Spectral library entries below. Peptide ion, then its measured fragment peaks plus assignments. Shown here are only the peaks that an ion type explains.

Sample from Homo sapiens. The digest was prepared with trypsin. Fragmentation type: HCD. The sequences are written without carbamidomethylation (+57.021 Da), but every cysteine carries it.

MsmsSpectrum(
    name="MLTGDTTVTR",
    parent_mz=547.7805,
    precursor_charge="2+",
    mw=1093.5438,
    productMz=[104.053, 175.120, 183.113, 201.124, 217.138, 245.131, 476.284, 577.330, 692.347, 749.371, 850.423, 963.505],
    i=[26, 7, 12, 23, 99, 25, 10, 30, 10, 35, 100, 8],
    ann=["immonium M", "y1", "internal TV-18", "internal TV", "a2", "b2", "y4", "y5", "y6", "y7", "y8", "y9"]
)
Confidence: high

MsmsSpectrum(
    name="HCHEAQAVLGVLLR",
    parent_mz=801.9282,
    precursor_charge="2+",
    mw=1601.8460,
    productMz=[101.071, 110.072, 133.043, 175.119, 239.114, 267.110, 270.102, 298.096, 401.288, 435.156, 557.379, 564.199, 635.244, 653.386, 670.466, 733.400, 769.524, 840.564, 933.391, 968.624, 1039.669, 1168.694, 1305.763],
    i=[11, 100, 3, 19, 4, 10, 4, 65, 5, 7, 9, 5, 10, 16, 4, 21, 4, 13, 8, 12, 30, 29, 54],
    ann=["immonium Q", "immonium H", "immonium C(cam)", "y1", "internal HE-28", "internal HE", "a2", "b2", "y3", "b3", "y5", "b4", "b5", "y12^2", "y6", "y13^2", "y7", "y8", "b8", "y9", "y10", "y11", "y12"]
)
Confidence: high

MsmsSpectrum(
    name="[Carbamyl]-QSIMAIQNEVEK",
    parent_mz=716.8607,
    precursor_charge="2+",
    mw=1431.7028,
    productMz=[101.071, 104.053, 129.102, 130.086, 144.077, 147.112, 172.071, 201.123, 226.082, 241.093, 242.077, 242.150, 243.108, 244.093, 258.145, 259.104, 276.155, 354.177, 355.161, 372.152, 372.188, 375.223, 486.258, 503.230, 504.267, 574.267, 618.308, 728.356, 729.344, 746.368, 859.452, 930.490, 1061.531, 1261.642],
    i=[16, 10, 27, 19, 32, 24, 60, 14, 8, 100, 21, 10, 13, 16, 28, 46, 20, 49, 18, 15, 41, 20, 14, 14, 22, 10, 32, 14, 16, 39, 41, 55, 48, 23],
    ann=["immonium Q", "immonium M", "y1-18", "y1-17", "a1", "y1", "b1", "internal SI", "internal NE-18", "b2-18", "b2-17", "internal IQ", "internal QN", "internal NE", "y2-18", "b2", "y2", "b3-18", "b3-17", "internal QNE", "b3", "y3", "y4-18", "b4", "y4", "b5", "y5", "y6-18", "y6-17", "y6", "y7", "y8", "y9", "y11"]
)
Confidence: high

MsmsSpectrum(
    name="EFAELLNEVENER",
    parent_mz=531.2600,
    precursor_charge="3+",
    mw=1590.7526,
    productMz=[120.082, 175.120, 201.088, 226.084, 243.137, 244.095, 249.125, 259.110, 304.163, 314.172, 330.147, 418.211, 459.189, 477.199, 529.238, 547.252, 572.271, 590.291, 646.319, 775.365, 872.381, 889.406],
    i=[8, 19, 18, 7, 4, 8, 8, 4, 4, 14, 14, 29, 16, 5, 8, 100, 14, 5, 55, 14, 7, 28],
    ann=["immonium F", "y1", "internal AE", "internal NE-18", "internal EL", "internal NE", "a2", "b2-18", "y2", "internal AEL", "b3-18", "y3", "b4-18", "b4", "y4-18", "y4", "b5-18", "b5", "y5", "y6", "y7-17", "y7"]
)
Confidence: high